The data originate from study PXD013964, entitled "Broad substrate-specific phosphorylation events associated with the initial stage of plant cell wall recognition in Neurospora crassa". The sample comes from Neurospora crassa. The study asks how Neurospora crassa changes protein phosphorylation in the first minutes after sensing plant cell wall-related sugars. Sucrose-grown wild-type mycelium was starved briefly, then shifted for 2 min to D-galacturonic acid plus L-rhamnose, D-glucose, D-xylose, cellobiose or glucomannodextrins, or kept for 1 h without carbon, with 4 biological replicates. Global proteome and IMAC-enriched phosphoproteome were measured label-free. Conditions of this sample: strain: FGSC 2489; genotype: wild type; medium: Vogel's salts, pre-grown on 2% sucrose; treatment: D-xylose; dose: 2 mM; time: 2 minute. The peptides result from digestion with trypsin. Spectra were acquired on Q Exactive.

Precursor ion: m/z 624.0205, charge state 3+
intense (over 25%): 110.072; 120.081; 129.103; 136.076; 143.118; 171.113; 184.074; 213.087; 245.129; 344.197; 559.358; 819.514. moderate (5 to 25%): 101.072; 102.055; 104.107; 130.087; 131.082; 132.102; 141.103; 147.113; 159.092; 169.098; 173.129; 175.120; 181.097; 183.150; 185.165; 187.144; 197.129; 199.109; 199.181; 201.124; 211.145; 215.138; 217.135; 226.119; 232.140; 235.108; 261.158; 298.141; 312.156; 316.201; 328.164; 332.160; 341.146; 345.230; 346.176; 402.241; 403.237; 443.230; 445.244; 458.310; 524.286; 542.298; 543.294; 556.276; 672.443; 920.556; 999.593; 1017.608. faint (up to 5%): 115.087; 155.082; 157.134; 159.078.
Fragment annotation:
  175.120 y1 +R
  232.140 y2 +G
  345.230 y3 +I
  458.310 y4 +L
  559.358 y5 +T
  672.443 y6 +L
  819.514 y7 +F
  920.556 y8 +T
  1017.608 y9 +P
  199.109 b2 +PT
  443.230 b4 +PF
  542.298 b5 +V
  999.593 y9-18
  181.097 b2-18
  524.286 b5-18
  171.113 a2
  312.156 internal VPD
  328.164 internal TPF-18
  344.197 internal PFV
  346.176 internal TPF
  445.244 internal TPFV
  556.276 internal PFVPD
  120.081 imm(F)
What it could be:
1. PTPFVPDVPTFLTLIGR | 99%
Calculated mass: 1869.0400 Da; Intensity explained: 45%; Bonds covered: 12 of 16; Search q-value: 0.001; Protein match: Small ribosomal subunit protein mS41 (fyv4, Q1K6Q3); Position in protein: 49-65; Organism: Neurospora crassa; Order taken from the database: P1-T2, P3-F4, P6-V8